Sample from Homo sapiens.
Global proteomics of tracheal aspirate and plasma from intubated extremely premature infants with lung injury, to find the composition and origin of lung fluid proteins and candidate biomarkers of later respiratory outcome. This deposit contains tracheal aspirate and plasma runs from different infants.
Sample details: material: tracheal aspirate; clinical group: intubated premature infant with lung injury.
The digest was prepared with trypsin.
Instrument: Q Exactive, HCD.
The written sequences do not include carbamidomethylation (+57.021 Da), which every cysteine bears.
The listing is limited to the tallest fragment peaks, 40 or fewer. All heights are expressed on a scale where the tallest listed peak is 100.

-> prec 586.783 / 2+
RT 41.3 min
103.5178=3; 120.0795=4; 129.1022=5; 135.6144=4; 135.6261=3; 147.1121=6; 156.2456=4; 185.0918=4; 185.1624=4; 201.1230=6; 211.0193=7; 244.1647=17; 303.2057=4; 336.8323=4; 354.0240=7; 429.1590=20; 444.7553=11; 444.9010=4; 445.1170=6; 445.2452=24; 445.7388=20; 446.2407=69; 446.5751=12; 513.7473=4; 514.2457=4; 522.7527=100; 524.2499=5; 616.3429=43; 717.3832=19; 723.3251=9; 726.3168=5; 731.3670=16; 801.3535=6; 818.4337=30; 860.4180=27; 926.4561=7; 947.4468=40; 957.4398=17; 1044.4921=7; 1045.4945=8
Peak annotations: 147.11: y1 +K | 244.16: y2 +P | 616.34: y5 +PQF | 731.37: y6 +D | 860.42: y7 +E | 947.45: y8 +S | 1044.49: y9 +P | 522.75: y9++ | 129.10: y1-H2O | 513.75: y9-H2O++ | 514.25: y9-NH3++ | 185.09: internal-PS | 429.16: internal-PSED | 120.08: immonium F | 1045.49: y9 M+1
Ranked matches: {"GAPSEDPQFPK": "confident"}
Modified residues: none; Calculated monoisotopic mass: 1171.5510 Da; Matched intensity: 52%; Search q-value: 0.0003; Protein: Sulfhydryl oxidase 1 (QSOX1, O00391); Protein positions: 490-500; Precursor neutral mass: 1171.551 Da; Stretches of unproven order: G1-A2, P7-F9